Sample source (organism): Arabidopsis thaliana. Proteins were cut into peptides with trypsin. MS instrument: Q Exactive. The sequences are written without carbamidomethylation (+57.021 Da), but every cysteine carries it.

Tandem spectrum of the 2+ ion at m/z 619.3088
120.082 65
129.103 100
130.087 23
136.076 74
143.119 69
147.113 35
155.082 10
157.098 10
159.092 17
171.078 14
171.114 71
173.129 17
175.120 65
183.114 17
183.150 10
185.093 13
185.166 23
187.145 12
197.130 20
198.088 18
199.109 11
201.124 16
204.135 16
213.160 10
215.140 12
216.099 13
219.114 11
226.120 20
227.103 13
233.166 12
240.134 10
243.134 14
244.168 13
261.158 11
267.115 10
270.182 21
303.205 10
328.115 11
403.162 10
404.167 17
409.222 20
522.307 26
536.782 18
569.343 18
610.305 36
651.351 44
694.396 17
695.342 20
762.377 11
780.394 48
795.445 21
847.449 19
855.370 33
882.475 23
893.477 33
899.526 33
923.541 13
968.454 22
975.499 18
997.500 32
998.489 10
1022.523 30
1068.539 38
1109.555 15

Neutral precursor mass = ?
1236.603 Da, where the mass equals 2 times (m/z − 1.00728).

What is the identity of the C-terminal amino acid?
R, that is, arginine.

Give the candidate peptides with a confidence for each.
QSELEEIYAR (almost certain, 99%)

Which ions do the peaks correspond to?
ion	m/z
immonium Y	136.076
y1	175.120
b2-H2O	198.088
b2	216.099
b3-NH3	328.115
y3	409.222
y4	522.307
parent-H2O 2+	610.305
y5	651.351
y6-H2O	762.377
y6	780.394
y7	893.477
y8	1022.523
y9	1109.555

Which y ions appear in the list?
y1, y3, y4, y5, y6, y7, y8 and y9.

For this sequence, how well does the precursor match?
Theory gives m/z 619.3066; the error is then +3.6 ppm.